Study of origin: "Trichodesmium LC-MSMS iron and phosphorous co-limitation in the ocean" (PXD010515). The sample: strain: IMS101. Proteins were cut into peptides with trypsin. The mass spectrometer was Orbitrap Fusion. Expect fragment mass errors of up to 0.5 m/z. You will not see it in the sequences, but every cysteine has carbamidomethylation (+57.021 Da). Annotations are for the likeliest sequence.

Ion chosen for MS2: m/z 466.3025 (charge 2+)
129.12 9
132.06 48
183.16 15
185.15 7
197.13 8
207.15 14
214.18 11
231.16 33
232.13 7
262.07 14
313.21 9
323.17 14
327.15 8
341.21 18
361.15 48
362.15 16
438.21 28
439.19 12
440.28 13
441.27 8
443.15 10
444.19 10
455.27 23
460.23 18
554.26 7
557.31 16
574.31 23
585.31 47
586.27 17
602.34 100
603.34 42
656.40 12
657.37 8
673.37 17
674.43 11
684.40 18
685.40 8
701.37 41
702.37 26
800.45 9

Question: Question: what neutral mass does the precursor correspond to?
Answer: The neutral mass is 930.590 Da, from (m/z − 1.00728) × 2.

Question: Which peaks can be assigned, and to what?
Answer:
m/z 132.06: y1 +I
m/z 231.16: y2 +V
m/z 341.21: b3 +KLV
m/z 455.27: b4 +N
m/z 602.34: b5 +F
m/z 701.37: b6 +V
m/z 800.45: b7 +V
m/z 323.17: b3-H2O
m/z 438.21: b4-NH3
m/z 585.31: b5-NH3
m/z 684.40: b6-NH3
m/z 214.18: a2
m/z 313.21: a3
m/z 574.31: y5-NH3 or a5
m/z 673.37: y6-NH3 or a6
m/z 586.27: b5-NH3 iso1
m/z 603.34: b5 iso1
m/z 685.40: b6-NH3 iso1

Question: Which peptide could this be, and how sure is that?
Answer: KLVNFVVI
Est. probability: 99%

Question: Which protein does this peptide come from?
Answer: Leucine--tRNA ligase (leuS, Q114V5), residues 922 to 929.

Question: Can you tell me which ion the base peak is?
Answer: m/z 602.34, ion b5, the first 5 residues (KLVNF), charge 1+.

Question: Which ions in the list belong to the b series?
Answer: b3, b4, b5, b6 and b7.

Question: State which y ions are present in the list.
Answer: y1 and y2.